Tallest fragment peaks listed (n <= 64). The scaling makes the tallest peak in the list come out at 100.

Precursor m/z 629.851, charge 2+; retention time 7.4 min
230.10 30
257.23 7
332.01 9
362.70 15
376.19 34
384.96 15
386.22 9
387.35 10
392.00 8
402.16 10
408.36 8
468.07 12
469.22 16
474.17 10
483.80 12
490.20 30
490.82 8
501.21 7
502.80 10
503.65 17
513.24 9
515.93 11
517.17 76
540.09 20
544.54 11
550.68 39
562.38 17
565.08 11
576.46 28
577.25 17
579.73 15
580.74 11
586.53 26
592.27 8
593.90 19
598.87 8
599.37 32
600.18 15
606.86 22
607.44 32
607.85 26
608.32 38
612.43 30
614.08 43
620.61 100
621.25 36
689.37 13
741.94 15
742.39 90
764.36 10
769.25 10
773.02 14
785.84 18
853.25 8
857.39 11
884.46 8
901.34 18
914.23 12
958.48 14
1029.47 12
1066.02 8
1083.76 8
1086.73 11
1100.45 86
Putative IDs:
  [+229.1629]-ATDDHNK[+229.1629] [90%]
Elemental formula: C47[13C]8H89N13[15N]2O18
Share of listed intensity explained: 28%
Backbone bonds with an ion: 5 of 6
Source protein: Dipeptide-binding protein (dppA, P23847)
Residues: 476-482
Taxon: Escherichia coli
Neutral mass: 1257.687 Da
Residues whose order the peaks leave open: D4-H5
Annotated peaks: {"y1": 376.19, "b2": 402.16, "y2": 490.20, "b3": 517.17, "p-18^2+": 620.61, "y4": 742.39, "b5": 769.25, "y5": 857.39, "y6": 958.48}

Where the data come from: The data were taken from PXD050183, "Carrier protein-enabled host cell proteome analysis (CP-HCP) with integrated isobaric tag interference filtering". The sample was prepared from Escherichia coli. Recorded for this sample: strain: DH5-alpha; material: cell lysate digest; medium: LB broth. Cleavage enzyme: trypsin. Peptides were fragmented with CID and the spectra were recorded on Orbitrap Fusion. The fragment scans are low resolution (about ±0.5 m/z).